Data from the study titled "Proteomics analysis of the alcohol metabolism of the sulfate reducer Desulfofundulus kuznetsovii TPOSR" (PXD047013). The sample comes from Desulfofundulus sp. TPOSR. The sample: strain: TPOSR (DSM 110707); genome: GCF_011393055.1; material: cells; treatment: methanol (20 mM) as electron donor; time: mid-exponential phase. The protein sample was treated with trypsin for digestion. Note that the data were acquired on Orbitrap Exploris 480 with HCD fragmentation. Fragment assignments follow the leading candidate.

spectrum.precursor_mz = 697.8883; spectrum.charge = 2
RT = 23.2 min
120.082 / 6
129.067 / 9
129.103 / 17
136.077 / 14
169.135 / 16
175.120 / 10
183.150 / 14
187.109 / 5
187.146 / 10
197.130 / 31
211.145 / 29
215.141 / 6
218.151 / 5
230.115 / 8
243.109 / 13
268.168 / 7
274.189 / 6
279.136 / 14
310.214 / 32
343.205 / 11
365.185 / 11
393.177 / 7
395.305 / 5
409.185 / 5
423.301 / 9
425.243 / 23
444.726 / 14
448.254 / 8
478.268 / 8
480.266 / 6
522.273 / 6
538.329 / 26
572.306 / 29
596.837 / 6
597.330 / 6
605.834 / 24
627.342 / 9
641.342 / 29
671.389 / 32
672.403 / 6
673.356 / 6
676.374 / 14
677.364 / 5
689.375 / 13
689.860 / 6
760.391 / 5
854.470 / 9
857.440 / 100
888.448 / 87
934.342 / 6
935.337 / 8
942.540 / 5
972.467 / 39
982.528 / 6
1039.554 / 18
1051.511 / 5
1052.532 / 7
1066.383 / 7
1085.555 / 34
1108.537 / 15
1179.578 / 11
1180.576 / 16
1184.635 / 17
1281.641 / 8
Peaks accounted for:
y2	218.151
y5	572.306
y6	673.356
y7	760.391
y8	857.440
y9	972.467
y10	1085.555
y11	1184.635
y12 2+	641.342
b2	211.145
b3	310.214
b4	423.301
b5	538.329
y1-H2O	129.103
a2	183.150
a4	395.305
p-NH3 2+	689.375
internal PVLD	425.243
Peptide: LPVLDPSTPQEAK (0.90)
Mass error: +12.0 ppm
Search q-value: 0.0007
Protein: Indolepyruvate oxidoreductase subunit IorA (SAMN02745219_00227, A0A1M6APK7)
Location: 132-144
Observed mass: 1393.762 Da